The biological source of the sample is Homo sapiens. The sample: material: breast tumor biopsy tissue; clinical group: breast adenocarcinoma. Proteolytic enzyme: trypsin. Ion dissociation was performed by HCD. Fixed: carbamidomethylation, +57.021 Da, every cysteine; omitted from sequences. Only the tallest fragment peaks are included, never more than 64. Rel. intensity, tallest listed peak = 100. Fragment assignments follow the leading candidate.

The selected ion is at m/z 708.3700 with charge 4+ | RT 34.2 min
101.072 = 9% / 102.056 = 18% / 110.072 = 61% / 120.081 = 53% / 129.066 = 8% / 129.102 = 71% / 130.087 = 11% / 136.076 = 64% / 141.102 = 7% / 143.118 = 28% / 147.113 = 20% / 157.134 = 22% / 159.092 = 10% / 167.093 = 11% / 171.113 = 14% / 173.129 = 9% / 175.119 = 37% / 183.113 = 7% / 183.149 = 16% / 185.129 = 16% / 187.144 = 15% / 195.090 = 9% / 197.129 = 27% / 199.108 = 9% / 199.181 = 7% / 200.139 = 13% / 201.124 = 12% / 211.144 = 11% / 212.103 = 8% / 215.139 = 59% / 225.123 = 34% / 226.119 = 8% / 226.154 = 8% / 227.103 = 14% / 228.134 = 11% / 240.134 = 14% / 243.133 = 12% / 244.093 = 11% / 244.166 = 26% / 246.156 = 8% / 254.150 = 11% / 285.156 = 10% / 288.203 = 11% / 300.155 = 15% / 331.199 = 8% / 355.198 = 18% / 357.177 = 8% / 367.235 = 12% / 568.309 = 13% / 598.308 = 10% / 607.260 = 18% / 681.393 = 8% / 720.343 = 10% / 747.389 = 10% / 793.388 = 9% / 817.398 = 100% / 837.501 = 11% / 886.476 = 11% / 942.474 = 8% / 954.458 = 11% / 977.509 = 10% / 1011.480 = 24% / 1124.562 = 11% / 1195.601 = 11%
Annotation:
y8: 817.40
immonium H: 110.07
a2: 215.14
y1: 175.12
b2-H2O: 225.12
y10: 1011.48
y6: 607.26
a1: 102.06
PEK internal: 355.20
b3: 300.16
PEKVN internal: 568.31
b2: 243.13
y9: 954.46
EGG internal: 244.09
y12: 1195.60
y11: 1124.56
y7: 720.34
y12++: 598.31
y16++: 747.39
PEKVNI internal: 681.39
NIE internal: 357.18
Match: ELGLN(deam)PEKVNIEGGAIALGHPLGASGCR (prob. 35%); ELGLNPEKVN(deam)IEGGAIALGHPLGASGCR (prob. 30%); ELGLNPEKVNIEGGAIALGHPLGASGCR isolated at M+1 (prob. 25%)
Species: Homo sapiens; Observed mass: 2829.451 Da